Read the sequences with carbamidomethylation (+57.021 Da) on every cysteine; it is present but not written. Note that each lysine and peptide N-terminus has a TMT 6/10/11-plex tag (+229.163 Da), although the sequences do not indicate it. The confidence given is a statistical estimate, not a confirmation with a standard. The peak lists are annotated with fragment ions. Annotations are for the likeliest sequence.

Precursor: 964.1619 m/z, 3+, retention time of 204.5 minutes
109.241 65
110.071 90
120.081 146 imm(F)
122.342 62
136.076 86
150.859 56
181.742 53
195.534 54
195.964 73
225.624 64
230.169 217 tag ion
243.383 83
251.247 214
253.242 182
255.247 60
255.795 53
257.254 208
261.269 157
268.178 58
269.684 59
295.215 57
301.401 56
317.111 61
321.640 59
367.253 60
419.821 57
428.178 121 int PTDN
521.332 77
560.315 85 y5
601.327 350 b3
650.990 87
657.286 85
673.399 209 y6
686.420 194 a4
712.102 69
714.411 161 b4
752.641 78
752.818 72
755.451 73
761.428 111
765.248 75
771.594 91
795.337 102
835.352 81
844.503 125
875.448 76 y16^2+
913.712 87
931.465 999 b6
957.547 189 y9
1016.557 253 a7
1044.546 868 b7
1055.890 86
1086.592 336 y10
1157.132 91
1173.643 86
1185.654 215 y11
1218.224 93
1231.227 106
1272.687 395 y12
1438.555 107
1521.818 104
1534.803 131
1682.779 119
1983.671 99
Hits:
1. AWNICGLPTDNFSVENGIILSNAR: fairly high, 90%
PTMs: only the fixed ones; Molecular formula: C124[13C]4H201N34[15N]O39S; Monoisotopic mass: 2889.4646 Da; Mass error: -0.3 ppm

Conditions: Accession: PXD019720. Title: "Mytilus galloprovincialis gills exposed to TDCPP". The sample was sourced from Mytilus galloprovincialis. Experimental condition: run type: fraction series; material: gills; mixed conditions: control, solvent control (acetone) and TDCPP 10 µg/L at 7 and 28 days; extract: high pH reversed-phase peptide fraction; fraction: fraction 7. Protein digestion was performed with trypsin. Acquired on LTQ Orbitrap Elite.